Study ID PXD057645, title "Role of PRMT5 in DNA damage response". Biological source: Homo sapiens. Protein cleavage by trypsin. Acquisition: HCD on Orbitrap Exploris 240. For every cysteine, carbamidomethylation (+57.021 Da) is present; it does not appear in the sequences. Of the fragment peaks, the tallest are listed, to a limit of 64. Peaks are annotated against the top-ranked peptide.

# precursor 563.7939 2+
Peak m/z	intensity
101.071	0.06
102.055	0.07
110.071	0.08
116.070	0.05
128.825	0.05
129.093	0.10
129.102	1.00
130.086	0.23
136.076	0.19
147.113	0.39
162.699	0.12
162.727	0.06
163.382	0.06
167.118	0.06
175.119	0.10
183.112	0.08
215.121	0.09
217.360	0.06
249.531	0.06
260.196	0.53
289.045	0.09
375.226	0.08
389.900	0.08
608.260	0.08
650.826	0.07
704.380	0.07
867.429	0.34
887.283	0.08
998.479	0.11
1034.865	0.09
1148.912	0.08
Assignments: y1 +K (147.113); y2 +I (260.196); y3 +D (375.226); y6 +SEI (704.380); y7 +Y (867.429); y8 +M (998.479); y1-H2O (129.102); y1-NH3 (130.086); E immonium (102.055); Y immonium (136.076)
Leading candidate: KMYSEIDIK (99%)
Elemental formula: C50H83N11O16S; Calculated mass: 1125.5740 Da; Mass error: -0.7 ppm; Matched intensity: 66%; From protein: 116 kDa U5 small nuclear ribonucleoprotein component (EFTUD2, Q15029); Protein positions: 646-654; Protein's organism: Homo sapiens; Order not fixed by the main ion series: S4-I6